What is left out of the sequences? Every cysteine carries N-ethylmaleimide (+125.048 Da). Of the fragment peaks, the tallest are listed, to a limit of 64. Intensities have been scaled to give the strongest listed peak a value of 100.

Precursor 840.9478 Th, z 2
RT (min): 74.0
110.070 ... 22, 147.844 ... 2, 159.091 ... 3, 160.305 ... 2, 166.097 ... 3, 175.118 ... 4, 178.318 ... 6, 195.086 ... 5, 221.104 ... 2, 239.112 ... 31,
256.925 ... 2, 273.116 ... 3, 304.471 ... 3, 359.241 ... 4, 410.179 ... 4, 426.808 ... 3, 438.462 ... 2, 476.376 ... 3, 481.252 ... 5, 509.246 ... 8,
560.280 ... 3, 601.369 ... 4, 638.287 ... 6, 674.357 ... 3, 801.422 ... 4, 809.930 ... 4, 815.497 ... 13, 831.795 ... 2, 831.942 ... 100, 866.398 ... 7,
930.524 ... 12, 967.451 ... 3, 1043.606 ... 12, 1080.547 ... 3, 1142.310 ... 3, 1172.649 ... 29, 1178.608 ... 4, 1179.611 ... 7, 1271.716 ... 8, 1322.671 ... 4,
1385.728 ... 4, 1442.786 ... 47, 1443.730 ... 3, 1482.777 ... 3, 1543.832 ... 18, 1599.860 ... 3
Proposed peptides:
1. HTGNVELDTIIEIAR - very high, 99%
Elemental formula: C72H121N21O25 | Monoisotopic mass: 1679.8842 Da | Mass error: -1.9 ppm | Share of listed intensity explained: 81% | Measured neutral mass: 1679.881 Da | Stretches of unproven order: G3-N4, I11-E12, I13-A14
Assigned peaks: y1 = 175.118, y3 = 359.241, y5 = 601.369, y7 = 815.497, y8 = 930.524, y9 = 1043.606, y10 = 1172.649, y11 = 1271.716, y13 = 1442.786, y14 = 1543.832, b2 = 239.112, b4 = 410.179, b5 = 509.246, b6 = 638.287, b8 = 866.398, b9 = 967.451, b10 = 1080.547, b12 = 1322.671, b2-H2O = 221.104, a5 = 481.252, prec-H2O++ = 831.942, immonium H = 110.070

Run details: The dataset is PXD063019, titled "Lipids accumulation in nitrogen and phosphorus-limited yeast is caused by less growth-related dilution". The study's record names Yarrowia lipolytica and Rhodotorula toruloides. The proteins underwent trypsin digestion. For these spectra the fragmentation method was HCD.